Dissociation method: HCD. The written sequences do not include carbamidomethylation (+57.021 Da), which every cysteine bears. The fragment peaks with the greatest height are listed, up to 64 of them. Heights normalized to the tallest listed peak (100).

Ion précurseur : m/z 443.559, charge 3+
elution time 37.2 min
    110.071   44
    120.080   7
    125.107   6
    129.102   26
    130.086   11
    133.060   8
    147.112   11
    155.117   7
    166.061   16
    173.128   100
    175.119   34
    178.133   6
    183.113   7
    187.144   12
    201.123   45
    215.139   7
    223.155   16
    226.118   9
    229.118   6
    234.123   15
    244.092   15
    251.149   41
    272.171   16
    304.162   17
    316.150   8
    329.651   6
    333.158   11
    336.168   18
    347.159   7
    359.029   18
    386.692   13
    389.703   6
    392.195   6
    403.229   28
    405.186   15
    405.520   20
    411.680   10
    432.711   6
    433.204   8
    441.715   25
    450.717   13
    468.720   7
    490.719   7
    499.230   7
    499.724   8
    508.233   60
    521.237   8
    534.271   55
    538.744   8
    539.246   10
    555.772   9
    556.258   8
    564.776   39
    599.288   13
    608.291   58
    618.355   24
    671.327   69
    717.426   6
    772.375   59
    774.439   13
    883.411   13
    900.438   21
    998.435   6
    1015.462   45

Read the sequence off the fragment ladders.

Since the precursor at m/z 443.559 has charge 3+, its neutral mass is 1327.655 Da.

The y series goes from the C-terminus, and its starting value is water plus a proton (19.018):
y1 175.119: +156.101 = R
y2 304.162: +129.043 = E
y3 403.229: +99.067 = V
y4 534.271: +131.042 = M
y5 671.327: +137.056 = H
y6 772.375: +101.048 = T
y7 900.438: +128.063 = Q
y8 1015.462: +115.024 = D
What remains between the final y ion and the whole peptide (MH+)? 313.20 = an unresolved gap

Reading, N- to C-terminus: [313.20]DQTHMVER (unresolved stretches are given as masses).

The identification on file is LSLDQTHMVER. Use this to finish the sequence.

Gap 313.20 -> LSL (313.200)
The whole peptide comes to 1327.655 Da, against 1327.655 measured.

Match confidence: 0.99
Fragment annotation:
110.071	immonium H
173.128	a2
175.119	y1
183.113	b2-H2O
201.123	b2
229.118	int LD
244.092	int DQ
304.162	y2
316.150	int SLD
336.168	y5++
386.692	y6++
403.229	y3
441.715	y7-H2O++
450.717	y7++
499.230	y8-H2O++
499.724	y8-NH3++
508.233	y8++
534.271	y4
555.772	y9-H2O++
556.258	y9-NH3++
564.776	y9++
599.288	y10-H2O++
608.291	y10++
671.327	y5
772.375	y6
883.411	y7-NH3
900.438	y7
998.435	y8-NH3
1015.462	y8